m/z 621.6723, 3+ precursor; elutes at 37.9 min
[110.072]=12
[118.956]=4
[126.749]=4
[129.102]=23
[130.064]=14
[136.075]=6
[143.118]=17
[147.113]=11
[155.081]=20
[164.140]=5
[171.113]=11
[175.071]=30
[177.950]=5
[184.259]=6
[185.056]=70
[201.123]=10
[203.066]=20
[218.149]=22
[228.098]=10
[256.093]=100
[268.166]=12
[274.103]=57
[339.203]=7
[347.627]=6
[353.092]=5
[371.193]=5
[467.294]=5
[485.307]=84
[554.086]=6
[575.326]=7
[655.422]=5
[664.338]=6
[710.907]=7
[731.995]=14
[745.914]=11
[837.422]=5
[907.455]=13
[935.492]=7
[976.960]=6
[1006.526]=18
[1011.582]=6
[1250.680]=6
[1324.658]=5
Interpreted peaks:
110.072 → imm H
129.102 → y1-H2O
143.118 → int AV-CO
147.113 → y1
155.081 → int PG
171.113 → int AV
175.071 → a2
185.056 → b2-H2O
201.123 → y2-NH3
203.066 → b2
218.149 → y2
256.093 → b3-H2O
268.166 → int AVP
274.103 → b3
339.203 → int PGIA
371.193 → int ADLA
485.307 → y5
655.422 → y7
745.914 → y16(2+)
1011.582 → y11
Suggested sequence: DSAVAAVTHGADLAVPGIAK (90%)
PTMs: none; Molecular formula: C81H135N23O27; Precursor mass error: +2.8 ppm; Bond coverage: 8 of 19; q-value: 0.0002; Protein match: Probable tRNA pseudouridine synthase B (truB, Q7LWY0); Location: 257-276

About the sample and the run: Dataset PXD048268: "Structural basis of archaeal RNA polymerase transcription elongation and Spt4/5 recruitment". The sample originates from Pyrococcus furiosus. Experimental condition: strain: HisOnly; material: His-tag affinity eluate from cell lysate; genotype: plasmid expressing 6xHis-tag only; treatment: pulldown bait: His-tag only (control); time: 12 hours growth; medium: half-strength SME with yeast extract, peptone, pyruvate; setting: 95 °C, anaerobic. Cleaved with trypsin. Recorded on Q Exactive HF.